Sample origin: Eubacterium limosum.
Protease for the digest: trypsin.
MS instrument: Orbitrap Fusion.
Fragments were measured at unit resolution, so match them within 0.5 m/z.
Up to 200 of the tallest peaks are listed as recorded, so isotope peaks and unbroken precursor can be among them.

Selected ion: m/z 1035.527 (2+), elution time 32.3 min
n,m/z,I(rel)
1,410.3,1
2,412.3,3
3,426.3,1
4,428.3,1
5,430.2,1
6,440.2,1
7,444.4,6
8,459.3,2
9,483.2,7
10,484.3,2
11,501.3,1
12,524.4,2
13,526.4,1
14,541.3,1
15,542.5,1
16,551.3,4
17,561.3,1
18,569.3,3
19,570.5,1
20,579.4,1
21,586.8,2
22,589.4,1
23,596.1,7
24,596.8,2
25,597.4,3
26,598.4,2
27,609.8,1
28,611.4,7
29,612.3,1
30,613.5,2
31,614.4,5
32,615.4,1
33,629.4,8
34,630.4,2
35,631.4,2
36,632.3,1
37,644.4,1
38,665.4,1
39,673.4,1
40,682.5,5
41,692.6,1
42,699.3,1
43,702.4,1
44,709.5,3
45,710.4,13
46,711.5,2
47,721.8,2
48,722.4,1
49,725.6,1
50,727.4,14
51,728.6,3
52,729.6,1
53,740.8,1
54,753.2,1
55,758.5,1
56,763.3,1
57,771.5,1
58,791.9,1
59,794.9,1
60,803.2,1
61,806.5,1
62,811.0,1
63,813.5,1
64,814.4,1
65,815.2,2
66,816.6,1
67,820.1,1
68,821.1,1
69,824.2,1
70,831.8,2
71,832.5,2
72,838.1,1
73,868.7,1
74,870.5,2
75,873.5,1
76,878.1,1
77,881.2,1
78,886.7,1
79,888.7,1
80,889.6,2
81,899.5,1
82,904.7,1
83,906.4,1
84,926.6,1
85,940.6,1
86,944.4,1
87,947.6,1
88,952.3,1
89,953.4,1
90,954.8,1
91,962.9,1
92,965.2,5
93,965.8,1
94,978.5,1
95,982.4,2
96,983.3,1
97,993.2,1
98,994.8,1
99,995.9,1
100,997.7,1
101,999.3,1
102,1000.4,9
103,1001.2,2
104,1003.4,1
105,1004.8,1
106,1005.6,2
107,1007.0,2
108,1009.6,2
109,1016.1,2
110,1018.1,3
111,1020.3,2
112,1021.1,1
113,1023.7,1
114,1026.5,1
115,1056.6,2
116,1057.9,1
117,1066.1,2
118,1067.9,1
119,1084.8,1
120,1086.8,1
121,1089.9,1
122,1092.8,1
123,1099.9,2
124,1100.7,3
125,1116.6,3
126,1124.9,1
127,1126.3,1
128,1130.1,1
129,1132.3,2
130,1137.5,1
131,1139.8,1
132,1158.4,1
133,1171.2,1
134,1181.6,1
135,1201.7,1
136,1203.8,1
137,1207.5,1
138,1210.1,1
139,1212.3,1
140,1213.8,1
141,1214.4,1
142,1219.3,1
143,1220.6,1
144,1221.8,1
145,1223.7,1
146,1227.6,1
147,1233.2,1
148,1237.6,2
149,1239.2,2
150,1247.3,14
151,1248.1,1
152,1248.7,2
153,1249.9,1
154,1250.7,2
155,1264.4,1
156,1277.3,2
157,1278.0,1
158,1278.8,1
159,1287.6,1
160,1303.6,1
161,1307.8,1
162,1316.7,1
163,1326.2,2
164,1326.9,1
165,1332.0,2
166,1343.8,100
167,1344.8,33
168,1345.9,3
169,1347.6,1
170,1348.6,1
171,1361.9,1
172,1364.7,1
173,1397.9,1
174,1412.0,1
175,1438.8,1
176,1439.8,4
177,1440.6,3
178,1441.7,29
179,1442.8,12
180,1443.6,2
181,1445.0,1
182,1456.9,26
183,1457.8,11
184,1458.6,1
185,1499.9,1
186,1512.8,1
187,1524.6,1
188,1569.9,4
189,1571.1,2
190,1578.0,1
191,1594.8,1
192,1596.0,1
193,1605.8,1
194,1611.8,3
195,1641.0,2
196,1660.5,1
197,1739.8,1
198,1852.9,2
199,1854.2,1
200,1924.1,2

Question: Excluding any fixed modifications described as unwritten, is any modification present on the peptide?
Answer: None to report.

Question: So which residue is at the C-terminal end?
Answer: Lysine, i.e. K.

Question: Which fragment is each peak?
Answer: b3-H2O = 412.3, b4-H2O = 483.2, b5-NH3 = 597.4, b5 = 614.4, b5 13C = 615.4, b6-H2O = 709.5, b6-NH3 = 710.4, b6-NH3 13C = 711.5, b6 = 727.4, y8 = 889.6, y12 = 1343.8, y12 13C = 1344.8, y13-NH3 = 1439.8, y13 = 1456.9, y13 13C = 1457.8, y14 = 1569.9, y14 13C = 1571.1, b14 = 1611.8

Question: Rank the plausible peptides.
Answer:
  EWNALLPNENSETIQIAK (99%)

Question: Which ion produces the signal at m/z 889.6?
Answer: At m/z 889.6 the ion is y8, which denotes the last 8 residues (SETIQIAK), charge 1+.

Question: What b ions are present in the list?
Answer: b5, b6 and b14.